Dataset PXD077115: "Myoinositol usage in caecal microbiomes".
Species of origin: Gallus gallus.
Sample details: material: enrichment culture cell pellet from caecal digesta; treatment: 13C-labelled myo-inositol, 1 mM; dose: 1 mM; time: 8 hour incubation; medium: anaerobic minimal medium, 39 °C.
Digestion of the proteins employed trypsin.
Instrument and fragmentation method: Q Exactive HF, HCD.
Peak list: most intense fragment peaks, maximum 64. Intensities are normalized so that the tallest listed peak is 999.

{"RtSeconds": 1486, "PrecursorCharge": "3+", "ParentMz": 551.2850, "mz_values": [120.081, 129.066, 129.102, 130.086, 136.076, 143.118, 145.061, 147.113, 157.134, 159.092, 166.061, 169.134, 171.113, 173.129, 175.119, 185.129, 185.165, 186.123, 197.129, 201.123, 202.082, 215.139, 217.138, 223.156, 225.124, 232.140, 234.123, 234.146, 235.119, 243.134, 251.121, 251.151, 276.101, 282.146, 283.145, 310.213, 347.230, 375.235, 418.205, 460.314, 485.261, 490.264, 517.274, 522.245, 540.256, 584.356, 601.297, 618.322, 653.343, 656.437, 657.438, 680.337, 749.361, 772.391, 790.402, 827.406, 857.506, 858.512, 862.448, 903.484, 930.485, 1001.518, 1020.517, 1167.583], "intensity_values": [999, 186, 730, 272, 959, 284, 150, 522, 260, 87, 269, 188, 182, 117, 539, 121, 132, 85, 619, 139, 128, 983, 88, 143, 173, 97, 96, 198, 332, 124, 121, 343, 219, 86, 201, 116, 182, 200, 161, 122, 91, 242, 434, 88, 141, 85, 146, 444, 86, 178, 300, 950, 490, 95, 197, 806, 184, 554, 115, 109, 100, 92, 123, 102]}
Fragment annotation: 175.12 (y1 +R), 375.24 (y3 +TV), 490.26 (y4 +D), 618.32 (y5 +Q), 749.36 (y6 +M), 862.45 (y7 +I), 1020.52 (y9 +SA), 1167.58 (y10 +F), 251.15 (b2 +LH), 485.26 (b4 +PH), 243.13 (b4(2+)), 790.40 (b7 +FSA), 903.48 (b8 +I), 601.30 (y5-NH3), 772.39 (b7-H2O), 223.16 (a2), 540.26 (int. PHFSA), 653.34 (int. PHFSAI), 120.08 (imm F)
Sequence: LHPHFSAIMQDTVR
Match probability: 99%
Precursor error: +1.9 ppm; Backbone bonds with an ion: 9 of 13; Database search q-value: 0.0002; Protein match: Hexokinase-2 (HK2, A0A8V0ZAR2); Organism: Gallus gallus